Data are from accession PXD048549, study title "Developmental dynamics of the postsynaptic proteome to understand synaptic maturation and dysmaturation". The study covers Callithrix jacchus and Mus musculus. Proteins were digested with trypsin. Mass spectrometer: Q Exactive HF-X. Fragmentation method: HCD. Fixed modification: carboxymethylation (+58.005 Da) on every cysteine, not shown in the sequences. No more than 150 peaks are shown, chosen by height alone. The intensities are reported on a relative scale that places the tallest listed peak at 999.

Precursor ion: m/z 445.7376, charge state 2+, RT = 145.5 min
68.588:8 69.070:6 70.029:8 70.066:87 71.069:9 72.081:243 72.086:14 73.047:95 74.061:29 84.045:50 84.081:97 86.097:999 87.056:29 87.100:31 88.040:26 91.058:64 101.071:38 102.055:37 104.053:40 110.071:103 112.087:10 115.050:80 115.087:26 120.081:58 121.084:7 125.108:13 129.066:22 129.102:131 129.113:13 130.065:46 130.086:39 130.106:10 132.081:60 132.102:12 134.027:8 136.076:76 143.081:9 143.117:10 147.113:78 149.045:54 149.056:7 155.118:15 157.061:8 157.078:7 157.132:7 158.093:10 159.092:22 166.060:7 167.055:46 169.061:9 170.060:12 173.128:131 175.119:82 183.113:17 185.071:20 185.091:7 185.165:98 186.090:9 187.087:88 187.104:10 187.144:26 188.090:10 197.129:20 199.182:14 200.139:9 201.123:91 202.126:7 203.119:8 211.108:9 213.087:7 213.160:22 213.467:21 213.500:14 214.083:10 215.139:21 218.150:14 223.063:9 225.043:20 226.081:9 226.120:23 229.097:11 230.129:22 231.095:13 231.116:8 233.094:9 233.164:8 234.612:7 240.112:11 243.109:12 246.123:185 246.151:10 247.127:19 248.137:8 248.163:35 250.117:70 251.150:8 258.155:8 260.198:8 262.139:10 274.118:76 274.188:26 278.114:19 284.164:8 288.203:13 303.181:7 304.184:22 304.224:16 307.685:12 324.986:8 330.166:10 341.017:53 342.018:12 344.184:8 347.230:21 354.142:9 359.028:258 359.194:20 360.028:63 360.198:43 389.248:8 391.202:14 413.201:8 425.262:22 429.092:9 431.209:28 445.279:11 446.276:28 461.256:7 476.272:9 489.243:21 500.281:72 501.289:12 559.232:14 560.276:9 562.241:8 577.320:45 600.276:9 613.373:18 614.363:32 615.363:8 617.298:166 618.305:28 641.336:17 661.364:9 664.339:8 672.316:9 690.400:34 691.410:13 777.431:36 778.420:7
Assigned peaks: -
Interpretation: no confident match
Precursor neutral mass: 889.461 Da